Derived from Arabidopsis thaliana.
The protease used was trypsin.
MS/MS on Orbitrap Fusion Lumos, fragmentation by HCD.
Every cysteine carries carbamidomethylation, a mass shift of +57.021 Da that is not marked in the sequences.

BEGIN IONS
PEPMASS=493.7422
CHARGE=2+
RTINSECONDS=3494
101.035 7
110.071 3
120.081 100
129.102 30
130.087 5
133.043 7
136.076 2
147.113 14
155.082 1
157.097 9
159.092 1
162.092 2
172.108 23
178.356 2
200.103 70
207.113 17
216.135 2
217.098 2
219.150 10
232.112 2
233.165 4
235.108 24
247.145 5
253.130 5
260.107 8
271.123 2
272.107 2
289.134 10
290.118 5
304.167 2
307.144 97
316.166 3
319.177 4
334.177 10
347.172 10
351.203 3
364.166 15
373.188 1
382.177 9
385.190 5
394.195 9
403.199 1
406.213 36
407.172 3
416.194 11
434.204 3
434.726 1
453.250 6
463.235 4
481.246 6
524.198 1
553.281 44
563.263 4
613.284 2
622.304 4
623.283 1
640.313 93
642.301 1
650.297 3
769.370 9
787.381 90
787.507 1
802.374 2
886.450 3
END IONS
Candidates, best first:
* (carb)-GVFSFVCK, probability 90%
PTMs: carbamylation on the N-terminus
Elemental formula: C45H67N11O12S
Calculated mass: 985.4691 Da
Precursor error: +0.7 ppm
Bonds covered: 7 of 7
Precursor neutral mass: 985.470 Da
Residues whose order the peaks leave open: none
Fragment annotation:
* 147.113 = y1+
* 307.144 = y2+
* 406.213 = y3+
* 553.281 = y4+
* 640.313 = y5+
* 787.381 = y6+
* 394.195 = y6++
* 886.450 = y7+
* 101.035 = b1+
* 200.103 = b2+
* 347.172 = b3+
* 434.204 = b4+
* 129.102 = y1-H2O+
* 130.087 = y1-NH3+
* 289.134 = y2-H2O+
* 290.118 = y2-NH3+
* 622.304 = y5-H2O+
* 623.283 = y5-NH3+
* 769.370 = y6-H2O+
* 385.190 = y6-H2O++
* 434.726 = y7-H2O++
* 416.194 = b4-H2O+
* 563.263 = b5-H2O+
* 172.108 = a2+
* 319.177 = a3+
* 207.113 = internal-FS-CO
* 217.098 = internal-FS-H2O
* 219.150 = internal-VF-CO
* 232.112 = internal-VC-CO
* 235.108 = internal-FS
* 247.145 = internal-VF
* 260.107 = internal-VC
* 316.166 = internal-VFS-H2O
* 334.177 = internal-VFS
* 364.166 = internal-FSF-H2O
* 382.177 = internal-FSF
* 407.172 = internal-FVC
* 481.246 = internal-VFSF
* 120.081 = immonium F
* 133.043 = immonium C(cam)